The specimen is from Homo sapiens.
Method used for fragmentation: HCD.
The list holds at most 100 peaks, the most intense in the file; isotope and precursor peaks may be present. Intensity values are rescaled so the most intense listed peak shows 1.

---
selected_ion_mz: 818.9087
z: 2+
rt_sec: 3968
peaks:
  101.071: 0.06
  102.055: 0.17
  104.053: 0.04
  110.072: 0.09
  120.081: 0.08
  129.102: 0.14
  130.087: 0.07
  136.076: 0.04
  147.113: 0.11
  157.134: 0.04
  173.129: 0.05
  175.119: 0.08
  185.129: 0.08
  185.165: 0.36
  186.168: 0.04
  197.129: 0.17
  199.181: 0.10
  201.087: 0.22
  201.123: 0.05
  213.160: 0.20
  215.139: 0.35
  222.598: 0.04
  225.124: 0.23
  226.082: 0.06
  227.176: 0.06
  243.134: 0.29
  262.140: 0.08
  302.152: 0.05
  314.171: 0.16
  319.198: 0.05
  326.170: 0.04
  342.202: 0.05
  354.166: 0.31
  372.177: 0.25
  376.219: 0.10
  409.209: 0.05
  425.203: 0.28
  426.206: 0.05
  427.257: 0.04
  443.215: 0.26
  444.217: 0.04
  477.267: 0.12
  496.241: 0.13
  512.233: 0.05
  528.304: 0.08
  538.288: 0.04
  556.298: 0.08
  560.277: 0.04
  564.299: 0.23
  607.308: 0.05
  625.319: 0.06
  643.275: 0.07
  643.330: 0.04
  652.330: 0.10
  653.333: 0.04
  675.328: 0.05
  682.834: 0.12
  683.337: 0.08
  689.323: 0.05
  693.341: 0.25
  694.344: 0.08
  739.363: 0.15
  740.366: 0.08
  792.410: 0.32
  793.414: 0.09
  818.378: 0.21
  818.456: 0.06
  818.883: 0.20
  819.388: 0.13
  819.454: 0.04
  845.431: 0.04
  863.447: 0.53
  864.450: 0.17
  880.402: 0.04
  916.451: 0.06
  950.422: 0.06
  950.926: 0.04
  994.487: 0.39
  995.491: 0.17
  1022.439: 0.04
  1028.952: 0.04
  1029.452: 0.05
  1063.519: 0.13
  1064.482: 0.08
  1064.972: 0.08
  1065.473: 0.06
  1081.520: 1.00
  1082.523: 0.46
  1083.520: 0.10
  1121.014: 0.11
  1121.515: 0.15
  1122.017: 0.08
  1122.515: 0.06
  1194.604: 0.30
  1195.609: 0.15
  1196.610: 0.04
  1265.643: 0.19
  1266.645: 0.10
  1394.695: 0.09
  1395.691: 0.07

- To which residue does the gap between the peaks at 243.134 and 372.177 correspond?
  The peaks are 129.043 apart, matching glutamate (E) with residue mass 129.043.

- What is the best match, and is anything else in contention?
  ELEALSMAVESTGTAK - firm

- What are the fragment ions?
  a1+ 102.055, imm(M) 104.053, y1-H2O+ 129.102, y1-NH3+ 130.087, y1+ 147.113, int(AL-CO) 157.134, int(AL) 185.129, int(EA) 201.087, y2-NH3+ 201.123, a2+ 215.139, b2-H2O+ 225.124, b2+ 243.134, int(MAV) 302.152, int(LEA) 314.171, y3+ 319.198, b3-H2O+ 354.166, b3+ 372.177, y4+ 376.219, b4-H2O+ 425.203, b4-H2O+ isotope 426.206, int(LEAL) 427.257, b4+ 443.215, b4+ isotope 444.217, y5+ 477.267, a5+ 528.304, b5-H2O+ 538.288, b5+ 556.298, y6+ 564.299, b6-H2O+ 625.319, b6+ 643.330, y7-H2O+ 675.328, y7+ 693.341, y7+ isotope 694.344, y8+ 792.410, y8+ isotope 793.414, y9-H2O+ 845.431, y9+ 863.447, y9+ isotope 864.450, y10+ 994.487, y10+ isotope 995.491, y11-H2O+ 1063.519, y11+ 1081.520, y11+ isotope 1082.523, y11+ 2nd isotope 1083.520, y12+ 1194.604, y12+ isotope 1195.609, y12+ 2nd isotope 1196.610, y13+ 1265.643, y13+ isotope 1266.645, y14+ 1394.695, y14+ isotope 1395.691